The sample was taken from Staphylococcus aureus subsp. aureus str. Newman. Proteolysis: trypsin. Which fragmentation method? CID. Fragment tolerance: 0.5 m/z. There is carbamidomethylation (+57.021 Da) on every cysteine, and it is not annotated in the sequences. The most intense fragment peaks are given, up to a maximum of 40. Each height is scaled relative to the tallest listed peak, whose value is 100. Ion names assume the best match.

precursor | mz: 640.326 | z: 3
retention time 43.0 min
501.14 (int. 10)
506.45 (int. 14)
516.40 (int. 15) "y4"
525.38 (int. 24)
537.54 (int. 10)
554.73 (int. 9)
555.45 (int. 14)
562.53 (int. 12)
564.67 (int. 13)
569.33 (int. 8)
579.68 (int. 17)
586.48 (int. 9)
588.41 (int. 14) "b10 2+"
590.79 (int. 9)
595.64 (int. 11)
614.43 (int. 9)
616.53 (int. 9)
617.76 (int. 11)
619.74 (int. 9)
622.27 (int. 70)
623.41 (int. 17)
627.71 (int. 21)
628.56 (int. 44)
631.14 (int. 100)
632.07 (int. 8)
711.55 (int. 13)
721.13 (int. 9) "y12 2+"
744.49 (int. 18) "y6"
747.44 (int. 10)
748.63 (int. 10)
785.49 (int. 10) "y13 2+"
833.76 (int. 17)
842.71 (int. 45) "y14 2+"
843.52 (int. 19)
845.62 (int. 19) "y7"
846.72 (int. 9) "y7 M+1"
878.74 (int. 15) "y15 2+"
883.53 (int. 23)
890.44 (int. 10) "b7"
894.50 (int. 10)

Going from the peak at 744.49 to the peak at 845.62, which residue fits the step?
A residue mass of 101.05, that of threonine (T), matches the observed gap of 101.13.

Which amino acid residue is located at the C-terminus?
Lysine (K).

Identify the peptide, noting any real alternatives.
YADECK(+8.01)DIATVEQK(+8.01)PK(+8.01) (confidence 99%)

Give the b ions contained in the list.
b7 and b10.

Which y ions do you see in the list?
y4, y6, y7, y12, y13, y14 and y15.

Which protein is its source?
Translation initiation factor IF-3 (infC, A6QHL4), residues 144 to 159.

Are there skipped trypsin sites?
Zero missed sites.